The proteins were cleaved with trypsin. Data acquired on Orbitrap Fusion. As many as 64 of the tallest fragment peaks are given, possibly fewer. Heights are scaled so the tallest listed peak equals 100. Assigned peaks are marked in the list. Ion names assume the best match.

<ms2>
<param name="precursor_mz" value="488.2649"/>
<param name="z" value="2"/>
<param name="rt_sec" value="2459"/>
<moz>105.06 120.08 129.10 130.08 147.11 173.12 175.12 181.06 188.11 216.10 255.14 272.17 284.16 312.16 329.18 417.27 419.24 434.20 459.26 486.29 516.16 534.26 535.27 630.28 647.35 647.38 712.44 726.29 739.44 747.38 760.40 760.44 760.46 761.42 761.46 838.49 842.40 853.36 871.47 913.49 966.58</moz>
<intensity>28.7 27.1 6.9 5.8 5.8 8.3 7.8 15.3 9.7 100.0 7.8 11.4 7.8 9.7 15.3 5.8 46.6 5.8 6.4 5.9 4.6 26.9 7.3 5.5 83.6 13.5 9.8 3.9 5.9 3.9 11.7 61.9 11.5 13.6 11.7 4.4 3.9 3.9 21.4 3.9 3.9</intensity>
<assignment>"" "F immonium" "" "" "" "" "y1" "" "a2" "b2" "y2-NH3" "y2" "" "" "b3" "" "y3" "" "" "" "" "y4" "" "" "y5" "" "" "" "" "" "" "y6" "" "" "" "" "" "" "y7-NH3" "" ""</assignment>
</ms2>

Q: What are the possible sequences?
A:
1) SQILDFPR | secure, 99%

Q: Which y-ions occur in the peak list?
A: y1, y2, y3, y4, y5 and y6.

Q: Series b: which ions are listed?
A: b2 and b3.

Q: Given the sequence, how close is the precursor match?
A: Against the calculated m/z of 488.2665, the error is -3.4 ppm.

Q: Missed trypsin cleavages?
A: None present.